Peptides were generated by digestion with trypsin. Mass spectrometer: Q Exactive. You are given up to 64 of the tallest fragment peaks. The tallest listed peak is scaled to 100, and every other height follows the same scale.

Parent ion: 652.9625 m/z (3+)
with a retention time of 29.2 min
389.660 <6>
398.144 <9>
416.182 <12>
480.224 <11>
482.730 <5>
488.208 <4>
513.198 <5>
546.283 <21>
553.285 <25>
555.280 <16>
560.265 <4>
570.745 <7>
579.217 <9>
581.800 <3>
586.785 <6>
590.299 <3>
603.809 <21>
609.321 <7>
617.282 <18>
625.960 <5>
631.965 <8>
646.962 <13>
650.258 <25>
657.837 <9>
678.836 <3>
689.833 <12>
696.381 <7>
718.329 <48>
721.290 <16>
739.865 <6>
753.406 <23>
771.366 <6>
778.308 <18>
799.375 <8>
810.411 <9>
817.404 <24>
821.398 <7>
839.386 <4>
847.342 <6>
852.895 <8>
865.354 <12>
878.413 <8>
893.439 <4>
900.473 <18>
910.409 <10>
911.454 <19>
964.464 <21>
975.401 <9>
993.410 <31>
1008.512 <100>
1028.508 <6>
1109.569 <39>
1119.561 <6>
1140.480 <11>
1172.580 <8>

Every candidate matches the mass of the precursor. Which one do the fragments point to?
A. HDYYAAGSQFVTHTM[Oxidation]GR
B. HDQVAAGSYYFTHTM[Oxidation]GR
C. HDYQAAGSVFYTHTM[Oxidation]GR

Answer: A

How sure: confident
Peak labels: 718.33 y(6)+ | 993.41 b(9)+ | 650.26 b(5)+ | 553.29 y(5)-CH4SO+ | 817.40 y(7)+ | 753.41 y(7)-CH4SO+ | 964.46 y(8)+ | 617.28 y(5)+ | 900.47 y(8)-CH4SO+ | 778.31 b(7)+ | 721.29 b(6)+ | 646.96 precursor-H2O+++ | 865.35 b(8)+ | 689.83 y(13)++ | 1140.48 b(10)+ | 480.22 y(4)+ | 910.41 y(16)++ | 579.22 b(4)+ | 398.14 b(3)-H2O+ | 975.40 b(9)-H2O+ | 657.84 y(13)-CH4SO++ | 1172.58 y(11)-CH4SO+ | 799.38 y(7)-H2O+ | 878.41 y(16)-CH4SO++ | 852.90 y(15)++ | 570.75 b(10)++ | 771.37 y(14)++ | 847.34 b(8)-H2O+ | 389.66 b(7)++ | 513.20 internal DYYA | 482.73 y(8)++ | 488.21 b(9)-H2O++